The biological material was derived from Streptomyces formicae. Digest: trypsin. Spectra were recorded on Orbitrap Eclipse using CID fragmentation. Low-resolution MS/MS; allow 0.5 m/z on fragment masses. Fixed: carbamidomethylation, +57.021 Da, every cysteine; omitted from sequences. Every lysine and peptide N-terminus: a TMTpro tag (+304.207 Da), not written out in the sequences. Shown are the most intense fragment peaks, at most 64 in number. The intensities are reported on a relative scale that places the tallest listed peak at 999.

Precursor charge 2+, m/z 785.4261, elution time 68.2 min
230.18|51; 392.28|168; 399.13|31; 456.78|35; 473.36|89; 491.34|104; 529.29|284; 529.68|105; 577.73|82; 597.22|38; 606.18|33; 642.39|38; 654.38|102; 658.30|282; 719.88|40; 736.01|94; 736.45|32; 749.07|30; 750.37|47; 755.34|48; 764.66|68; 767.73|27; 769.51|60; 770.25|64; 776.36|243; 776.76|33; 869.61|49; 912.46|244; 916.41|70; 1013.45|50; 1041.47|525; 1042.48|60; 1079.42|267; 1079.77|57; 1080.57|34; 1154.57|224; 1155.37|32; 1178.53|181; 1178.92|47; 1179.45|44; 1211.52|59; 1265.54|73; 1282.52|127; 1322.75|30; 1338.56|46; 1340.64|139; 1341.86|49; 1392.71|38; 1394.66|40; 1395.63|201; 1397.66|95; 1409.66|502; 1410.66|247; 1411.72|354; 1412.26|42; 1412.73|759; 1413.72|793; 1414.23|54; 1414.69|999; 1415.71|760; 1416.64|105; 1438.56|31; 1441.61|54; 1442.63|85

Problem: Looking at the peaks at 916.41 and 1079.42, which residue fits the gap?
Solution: The interval measures 163.01 and matches tyrosine (Y), residue mass 163.06.

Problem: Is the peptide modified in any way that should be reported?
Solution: None.

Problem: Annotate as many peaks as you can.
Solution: y(5) (529.29); y(6) +E (658.30); y(8) +EE (916.41); y(9) +Y (1079.42); y(10) +V (1178.53); b(1) +S (392.28); b(2) +V (491.34); b(3) +Y (654.38); b(5) +EE (912.46); b(6) +E (1041.47); b(7) +I (1154.57); b(8) +G (1211.52); b(9) +A (1282.52); b(10) +L (1395.63); y(4)-NH3 (399.13); y(7)-H2O (769.51); y(7)-NH3 (770.25); b(2)-H2O (473.36); a(4) (755.34); a(6) (1013.45); p-H2O 2+ (776.36); b(6) isotope (1042.48)

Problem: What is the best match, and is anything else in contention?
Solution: SVYEEEIGALR
Reliability: very high
Also possible: -

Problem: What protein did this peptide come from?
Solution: Glutathione peroxidase (KY5_7782c, A0A291QLT8), residues 2 to 12.